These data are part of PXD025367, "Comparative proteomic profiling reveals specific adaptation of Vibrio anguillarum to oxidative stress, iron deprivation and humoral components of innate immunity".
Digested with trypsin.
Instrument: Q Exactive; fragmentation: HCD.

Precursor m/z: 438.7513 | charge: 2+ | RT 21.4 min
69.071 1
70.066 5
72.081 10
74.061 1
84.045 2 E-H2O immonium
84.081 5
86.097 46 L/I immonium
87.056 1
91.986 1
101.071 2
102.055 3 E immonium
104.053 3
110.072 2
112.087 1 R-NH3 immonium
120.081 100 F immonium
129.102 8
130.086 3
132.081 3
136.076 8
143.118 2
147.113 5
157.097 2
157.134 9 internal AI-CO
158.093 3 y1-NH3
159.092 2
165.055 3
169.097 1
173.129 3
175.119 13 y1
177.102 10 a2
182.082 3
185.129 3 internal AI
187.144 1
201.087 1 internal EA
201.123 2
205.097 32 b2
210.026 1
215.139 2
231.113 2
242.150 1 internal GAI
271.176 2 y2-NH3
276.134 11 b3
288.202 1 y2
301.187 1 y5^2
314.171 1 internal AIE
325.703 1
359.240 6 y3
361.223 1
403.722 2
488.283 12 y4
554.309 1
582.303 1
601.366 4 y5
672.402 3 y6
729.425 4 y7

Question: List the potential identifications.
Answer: FGAIEALR
Confidence: very high

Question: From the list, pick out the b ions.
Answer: b2 and b3.

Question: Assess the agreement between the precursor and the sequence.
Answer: The expected m/z is 438.7505, making the error +1.8 ppm.